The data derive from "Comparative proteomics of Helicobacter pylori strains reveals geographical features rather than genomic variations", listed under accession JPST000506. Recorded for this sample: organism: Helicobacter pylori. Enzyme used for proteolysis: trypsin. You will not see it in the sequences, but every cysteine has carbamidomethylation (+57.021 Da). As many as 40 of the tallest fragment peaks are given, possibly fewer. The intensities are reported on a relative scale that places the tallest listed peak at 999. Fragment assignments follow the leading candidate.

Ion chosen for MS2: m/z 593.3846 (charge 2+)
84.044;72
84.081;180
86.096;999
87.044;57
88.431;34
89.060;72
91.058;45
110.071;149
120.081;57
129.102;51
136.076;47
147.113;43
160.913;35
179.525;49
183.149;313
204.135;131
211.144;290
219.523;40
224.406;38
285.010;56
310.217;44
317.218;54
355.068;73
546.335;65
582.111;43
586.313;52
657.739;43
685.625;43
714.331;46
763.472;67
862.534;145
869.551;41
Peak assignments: 147.113 y1 +K | 204.135 y2 +G | 317.218 y3 +L | 763.472 y7 | 862.534 y8 +V | 211.144 b2 +IP | 869.551 b8 | 129.102 y1-H2O | 183.149 a2 | 310.217 int. PIV | 84.081 imm K-NH3 | 86.096 imm L/I | 136.076 imm Y
Ranked matches:
1. IPIVGYLILGK [99%]
Modified residues: none
Share of listed intensity explained: 69%
Backbone bonds with an ion: 6 of 10
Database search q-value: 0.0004
Precursor neutral mass: 1184.755 Da
Stretches of unproven order: I1-P2, G5-I8